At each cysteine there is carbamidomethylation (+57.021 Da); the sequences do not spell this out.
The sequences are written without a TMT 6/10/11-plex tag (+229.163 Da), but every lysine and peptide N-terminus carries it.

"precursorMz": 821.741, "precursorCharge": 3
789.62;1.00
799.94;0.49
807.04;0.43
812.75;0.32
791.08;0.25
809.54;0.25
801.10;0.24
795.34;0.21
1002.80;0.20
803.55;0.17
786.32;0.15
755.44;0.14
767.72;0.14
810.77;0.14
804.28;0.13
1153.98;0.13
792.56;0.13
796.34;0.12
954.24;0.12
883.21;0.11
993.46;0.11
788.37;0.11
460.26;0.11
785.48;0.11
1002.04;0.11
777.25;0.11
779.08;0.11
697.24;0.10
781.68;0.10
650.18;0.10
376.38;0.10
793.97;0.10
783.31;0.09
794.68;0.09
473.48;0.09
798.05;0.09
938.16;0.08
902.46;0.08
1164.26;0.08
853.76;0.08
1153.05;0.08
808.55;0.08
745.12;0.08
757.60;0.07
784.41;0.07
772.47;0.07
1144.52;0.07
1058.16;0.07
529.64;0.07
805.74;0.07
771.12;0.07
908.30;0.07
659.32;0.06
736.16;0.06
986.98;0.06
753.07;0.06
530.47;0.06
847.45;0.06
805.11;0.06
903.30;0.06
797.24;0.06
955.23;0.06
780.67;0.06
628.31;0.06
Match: DDERELAPGSPIASVSFGACR, probability 0.98
PTMs: only the fixed ones; Molecular formula: C101[13C]4H168N29[15N]O36S; Calculated mass: 2462.2063 Da; Observed mass: 2462.201 Da
Matched peaks: 460.26 [b2]; 529.64 [b7++]; 650.18 [b10++]; 697.24 [y6]; 745.12 [b4]; 755.44 [b12++]; 791.08 [b13++]; 795.34 [y16++]; 883.21 [y8]; 938.16 [y18++]; 954.24 [y9]; 955.23 [y9 M+1]; 1002.80 [y19++]

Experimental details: Source organism: Homo sapiens. Sample details: run type: fraction series; material: hiPSC-derived pancreatic endocrine cells and adult pancreatic islets (mixed in TMT pool); extract: basic pH reversed-phase peptide fraction. The protease here was trypsin. Fragmentation: CID; instrument: Orbitrap Fusion. Fragments were measured at unit resolution, so match them within 0.5 m/z.